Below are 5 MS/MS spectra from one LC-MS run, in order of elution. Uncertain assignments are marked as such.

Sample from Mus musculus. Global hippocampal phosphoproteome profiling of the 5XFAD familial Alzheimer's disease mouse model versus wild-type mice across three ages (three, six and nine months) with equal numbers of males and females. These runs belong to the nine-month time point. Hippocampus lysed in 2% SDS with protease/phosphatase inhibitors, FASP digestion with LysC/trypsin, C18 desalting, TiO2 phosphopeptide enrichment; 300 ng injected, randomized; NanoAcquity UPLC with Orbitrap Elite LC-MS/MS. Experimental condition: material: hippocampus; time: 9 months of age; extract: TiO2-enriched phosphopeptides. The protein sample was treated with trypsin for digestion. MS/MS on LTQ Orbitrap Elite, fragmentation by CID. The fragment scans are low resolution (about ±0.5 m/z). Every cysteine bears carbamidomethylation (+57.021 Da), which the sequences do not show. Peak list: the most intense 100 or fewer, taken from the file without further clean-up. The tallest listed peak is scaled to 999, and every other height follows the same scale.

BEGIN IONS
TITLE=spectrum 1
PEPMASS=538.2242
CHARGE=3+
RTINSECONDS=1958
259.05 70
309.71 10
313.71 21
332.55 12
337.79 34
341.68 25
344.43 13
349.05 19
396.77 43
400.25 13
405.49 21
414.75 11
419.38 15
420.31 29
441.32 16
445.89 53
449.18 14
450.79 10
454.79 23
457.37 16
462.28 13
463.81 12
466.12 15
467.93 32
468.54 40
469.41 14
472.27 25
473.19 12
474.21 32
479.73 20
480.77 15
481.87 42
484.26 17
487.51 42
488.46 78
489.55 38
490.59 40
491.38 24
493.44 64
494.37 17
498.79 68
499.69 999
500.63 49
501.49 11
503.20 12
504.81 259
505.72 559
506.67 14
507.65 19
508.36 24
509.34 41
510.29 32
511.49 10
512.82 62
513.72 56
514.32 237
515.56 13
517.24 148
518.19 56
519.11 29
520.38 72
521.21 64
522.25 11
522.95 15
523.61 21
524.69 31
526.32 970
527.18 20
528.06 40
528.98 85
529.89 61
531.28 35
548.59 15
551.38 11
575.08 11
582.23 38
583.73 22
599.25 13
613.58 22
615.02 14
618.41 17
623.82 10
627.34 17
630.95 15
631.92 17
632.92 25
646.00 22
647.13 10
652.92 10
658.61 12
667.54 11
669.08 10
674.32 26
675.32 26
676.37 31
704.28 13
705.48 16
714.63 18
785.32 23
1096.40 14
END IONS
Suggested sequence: HDTSAST(ph)QSTPASSR
Estimated confidence: 55%
Competing matches: HDTSASTQS(ph)TPASSR, probability 35%
These differ only in where the modification sits.
Protein: Spectrin beta chain, non-erythrocytic 1 (Sptbn1, Q62261)
Marked peaks for the first candidate: b(7)-H3PO4²⁺ (341.68); y(4) (420.31); b(8)²⁺ (454.79); b(10)-H3PO4²⁺ (499.69); prec-H3PO4³⁺ (505.72); y(5) (517.24); y(5) M+1 (518.19); b(12)-H3PO4²⁺ (583.73); b(12)²⁺ (632.92); b(13)²⁺ (676.37)

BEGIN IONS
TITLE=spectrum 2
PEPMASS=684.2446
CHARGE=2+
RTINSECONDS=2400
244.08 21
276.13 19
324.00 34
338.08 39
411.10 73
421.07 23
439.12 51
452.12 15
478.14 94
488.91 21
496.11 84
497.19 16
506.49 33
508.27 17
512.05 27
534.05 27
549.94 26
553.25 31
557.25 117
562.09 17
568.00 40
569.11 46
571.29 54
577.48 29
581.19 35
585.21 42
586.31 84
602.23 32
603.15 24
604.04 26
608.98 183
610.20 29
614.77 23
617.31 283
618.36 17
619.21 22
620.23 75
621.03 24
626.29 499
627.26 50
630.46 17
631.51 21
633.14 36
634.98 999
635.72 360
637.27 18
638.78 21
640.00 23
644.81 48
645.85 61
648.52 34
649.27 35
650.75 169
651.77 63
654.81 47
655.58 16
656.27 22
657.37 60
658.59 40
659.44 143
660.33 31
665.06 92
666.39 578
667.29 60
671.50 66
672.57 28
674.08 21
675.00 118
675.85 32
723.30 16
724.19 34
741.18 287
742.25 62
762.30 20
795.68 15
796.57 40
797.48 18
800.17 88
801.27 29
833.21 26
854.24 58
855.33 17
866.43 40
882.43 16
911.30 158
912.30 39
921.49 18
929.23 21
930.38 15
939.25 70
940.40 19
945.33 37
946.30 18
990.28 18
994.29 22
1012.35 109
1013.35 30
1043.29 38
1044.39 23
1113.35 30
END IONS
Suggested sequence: SS(ph)PSES(ph)PLM(ox)EK
Estimated confidence: 65%
Competing matches: S(ph)SPSES(ph)PLM(ox)EK, probability 30%
These differ only in where the modification sits.
Protein: Sodium-dependent phosphate transporter 1 (Slc20a1, Q61609)
Marked peaks for the first candidate: a(4) (411.10); b(4)-H2O (421.07); b(4) (439.12); y(9)²⁺ (557.25); prec-H3PO4²⁺ (634.98); b(6)-H3PO4 (637.27); prec-H2O²⁺ (675.00); y(6) (800.17); y(6) M+1 (801.27); y(7)-H2O (911.30); b(8) (945.33); b(8) M+1 (946.30); b(9)-H3PO4 (994.29)

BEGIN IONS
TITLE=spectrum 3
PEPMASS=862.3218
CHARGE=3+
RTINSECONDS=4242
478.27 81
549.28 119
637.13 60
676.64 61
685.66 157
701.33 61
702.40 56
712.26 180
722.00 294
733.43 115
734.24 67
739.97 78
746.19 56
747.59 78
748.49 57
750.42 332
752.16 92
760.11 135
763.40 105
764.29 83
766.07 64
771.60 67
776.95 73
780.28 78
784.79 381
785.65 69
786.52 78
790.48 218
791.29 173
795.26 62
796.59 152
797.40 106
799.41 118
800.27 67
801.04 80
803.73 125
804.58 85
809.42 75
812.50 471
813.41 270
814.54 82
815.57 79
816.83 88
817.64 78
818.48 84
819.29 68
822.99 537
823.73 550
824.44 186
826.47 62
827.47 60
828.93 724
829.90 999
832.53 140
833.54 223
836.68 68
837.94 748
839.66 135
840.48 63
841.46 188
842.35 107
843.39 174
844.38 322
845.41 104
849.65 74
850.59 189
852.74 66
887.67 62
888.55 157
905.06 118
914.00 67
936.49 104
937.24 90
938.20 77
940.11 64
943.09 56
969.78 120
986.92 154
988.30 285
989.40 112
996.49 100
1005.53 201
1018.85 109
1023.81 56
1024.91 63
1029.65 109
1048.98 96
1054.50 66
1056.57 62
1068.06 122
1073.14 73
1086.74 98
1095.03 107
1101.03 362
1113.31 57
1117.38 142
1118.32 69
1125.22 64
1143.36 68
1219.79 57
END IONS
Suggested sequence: KDS(ph)EGYSES(ph)PDLEFEYADTDK
Estimated confidence: 35%
Competing matches: KDS(ph)EGYS(ph)ESPDLEFEYADTDK, probability 25%; KDSEGYS(ph)ES(ph)PDLEFEYADTDK, probability 15%; KDSEGY(ph)SES(ph)PDLEFEYADTDK, probability 5%
These differ only in where the modification sits.
Protein: Striatin-interacting protein 1 (Strip1, Q8C079)
Marked peaks for the first candidate: y(4) (478.27); y(5) (549.28); y(6) (712.26); y(12)²⁺ (722.00); b(13)-H3PO4²⁺ (750.42); b(6) (760.11); b(13)²⁺ (799.41); b(14)-H3PO4²⁺ (823.73); prec-H3PO4³⁺ (829.90); y(7) (841.46); y(7) M+1 (842.35); b(15)-H3PO4²⁺ (888.55); b(15)²⁺ (937.24); b(16)-H3PO4²⁺ (969.78); y(8) (988.30); y(8) M+1 (989.40); b(17)-H3PO4²⁺ (1005.53); b(16)²⁺ (1018.85); b(17)²⁺ (1054.50); b(19)-H3PO4²⁺ (1113.31); y(9) (1117.38); y(9) M+1 (1118.32); b(9) (1143.36)

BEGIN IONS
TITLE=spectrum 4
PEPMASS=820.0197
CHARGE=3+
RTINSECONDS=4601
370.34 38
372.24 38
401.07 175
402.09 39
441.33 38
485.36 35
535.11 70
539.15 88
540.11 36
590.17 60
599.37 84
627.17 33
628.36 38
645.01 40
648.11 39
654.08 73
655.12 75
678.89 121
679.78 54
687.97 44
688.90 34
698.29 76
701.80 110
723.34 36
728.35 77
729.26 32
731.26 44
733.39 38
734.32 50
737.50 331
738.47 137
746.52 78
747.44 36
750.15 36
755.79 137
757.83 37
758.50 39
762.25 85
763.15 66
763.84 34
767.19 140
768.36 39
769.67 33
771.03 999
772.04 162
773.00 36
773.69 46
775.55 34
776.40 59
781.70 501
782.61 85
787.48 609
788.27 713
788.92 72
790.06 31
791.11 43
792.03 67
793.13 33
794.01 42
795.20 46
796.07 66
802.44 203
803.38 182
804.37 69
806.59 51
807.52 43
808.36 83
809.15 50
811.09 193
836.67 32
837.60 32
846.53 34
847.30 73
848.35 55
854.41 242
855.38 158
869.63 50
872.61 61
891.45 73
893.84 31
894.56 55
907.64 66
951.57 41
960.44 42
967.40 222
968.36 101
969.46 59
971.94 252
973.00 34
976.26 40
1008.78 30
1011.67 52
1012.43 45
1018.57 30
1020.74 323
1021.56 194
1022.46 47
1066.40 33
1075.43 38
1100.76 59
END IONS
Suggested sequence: EECPEAMEVETSVISIDS(ph)PQK
Estimated confidence: 99%
Competing matches: none in contention
Chemical formula: C98H161N24O43PS2 | Matched intensity: 30%
Marked peaks: y(3) (372.24); b(3)-H2O (401.07); b(3)-H2O M+1 (402.09); y(4) (539.15); y(4) M+1 (540.11); b(13)-H2O²⁺ (737.50); y(6) (767.19); y(6) M+1 (768.36); prec-H3PO4³⁺ (787.48); b(7) (847.30); y(7) (854.41); y(7) M+1 (855.38); y(8) (967.40); y(8) M+1 (968.36); y(17)²⁺ (971.94); b(8) (976.26); y(18)²⁺ (1020.74); y(9) (1066.40); b(9) (1075.43)

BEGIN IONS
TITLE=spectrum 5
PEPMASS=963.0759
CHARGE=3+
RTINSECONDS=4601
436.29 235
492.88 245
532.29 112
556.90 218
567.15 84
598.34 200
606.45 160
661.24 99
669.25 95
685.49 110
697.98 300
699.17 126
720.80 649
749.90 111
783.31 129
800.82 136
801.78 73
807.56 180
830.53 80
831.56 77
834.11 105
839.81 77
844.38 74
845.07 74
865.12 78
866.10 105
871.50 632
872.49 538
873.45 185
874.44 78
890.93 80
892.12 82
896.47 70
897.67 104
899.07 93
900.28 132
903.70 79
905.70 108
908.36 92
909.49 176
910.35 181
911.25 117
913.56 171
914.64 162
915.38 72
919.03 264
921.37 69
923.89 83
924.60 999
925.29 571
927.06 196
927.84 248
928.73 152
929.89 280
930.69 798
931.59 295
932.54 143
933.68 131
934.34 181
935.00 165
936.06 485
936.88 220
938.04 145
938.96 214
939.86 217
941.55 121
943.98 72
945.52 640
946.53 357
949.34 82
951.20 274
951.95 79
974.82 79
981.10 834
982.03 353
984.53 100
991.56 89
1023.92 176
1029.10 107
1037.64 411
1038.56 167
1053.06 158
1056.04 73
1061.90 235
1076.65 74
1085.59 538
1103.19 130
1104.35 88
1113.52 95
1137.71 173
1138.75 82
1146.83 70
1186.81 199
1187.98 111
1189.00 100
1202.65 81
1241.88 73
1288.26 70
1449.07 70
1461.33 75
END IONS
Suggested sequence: EEEQS(ph)MLAM(ox)EDEGTVQLPLEGHYR
Estimated confidence: 99%
Competing matches: none in contention
Chemical formula: C117H184N31O48PS2 | Matched intensity: 29% | Protein: Sodium-driven chloride bicarbonate exchanger (Slc4a10, Q5DTL9)
Marked peaks: y(8)²⁺ (492.88); y(4) (532.29); y(9)²⁺ (556.90); y(10)²⁺ (606.45); y(5) (661.24); y(12)²⁺ (685.49); y(13)²⁺ (749.90); y(14)²⁺ (807.56); y(7) (871.50); b(8)-H3PO4 (900.28); b(16)-H3PO4²⁺ (903.70); b(7)-NH3 (910.35); b(7)-NH3 M+1 (911.25); prec-H3PO4³⁺ (930.69); y(16)²⁺ (945.52); y(17)²⁺ (981.10); y(8) (984.53); y(18)²⁺ (1037.64); y(19)²⁺ (1103.19); y(20)-H3PO4²⁺ (1137.71); y(20)²⁺ (1186.81)